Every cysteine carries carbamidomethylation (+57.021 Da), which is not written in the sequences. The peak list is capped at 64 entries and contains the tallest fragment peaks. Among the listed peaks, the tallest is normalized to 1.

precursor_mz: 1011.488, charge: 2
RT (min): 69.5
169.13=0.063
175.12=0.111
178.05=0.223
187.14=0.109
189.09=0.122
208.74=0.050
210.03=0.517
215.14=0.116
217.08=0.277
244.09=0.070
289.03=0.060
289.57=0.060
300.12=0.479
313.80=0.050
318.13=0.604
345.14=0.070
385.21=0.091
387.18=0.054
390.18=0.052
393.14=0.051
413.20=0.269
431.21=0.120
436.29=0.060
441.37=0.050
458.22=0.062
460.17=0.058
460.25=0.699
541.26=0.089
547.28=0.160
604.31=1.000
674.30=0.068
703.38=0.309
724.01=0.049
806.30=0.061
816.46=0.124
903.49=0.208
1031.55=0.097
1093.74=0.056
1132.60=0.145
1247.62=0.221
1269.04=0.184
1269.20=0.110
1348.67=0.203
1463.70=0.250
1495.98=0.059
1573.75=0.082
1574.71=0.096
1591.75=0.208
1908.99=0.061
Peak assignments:
175.12 y1
460.25 y4
547.28 y5
604.31 y6
703.38 y7
816.46 y8
903.49 y9
1031.55 y10
1132.60 y11
1247.62 y12
1348.67 y13
1463.70 y14
1591.75 y15
217.08 b2
318.13 b3
431.21 b4
674.30 b6
1573.75 y15-H2O
300.12 b3-H2O
413.20 b4-H2O
541.26 b5-H2O
189.09 a2
187.14 int. TI-CO
215.14 int. TI
244.09 int. QD
345.14 int. QDT
458.22 int. TIQD
460.17 int. QDTD
Sequences that fit:
1. SETIQDTDTQSLVGSPSTR: 0.99
Mods: none; Molecular formula: C81H136N24O36; Calculated monoisotopic mass: 2020.9549 Da; Source protein: Rho guanine nucleotide exchange factor 12 (ARHGEF12, Q9NZN5); Residues: 327-345; Order not shown by the fragments: S1-E2, P16-T18

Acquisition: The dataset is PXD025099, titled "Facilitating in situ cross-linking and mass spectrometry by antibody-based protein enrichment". Sample: Homo sapiens. Sample details: treatment: no cross-linker; extract: anti-CCT antibody immunoprecipitation. The protease used was trypsin. Tandem mass spectra were obtained on Q Exactive HF by means of HCD fragmentation.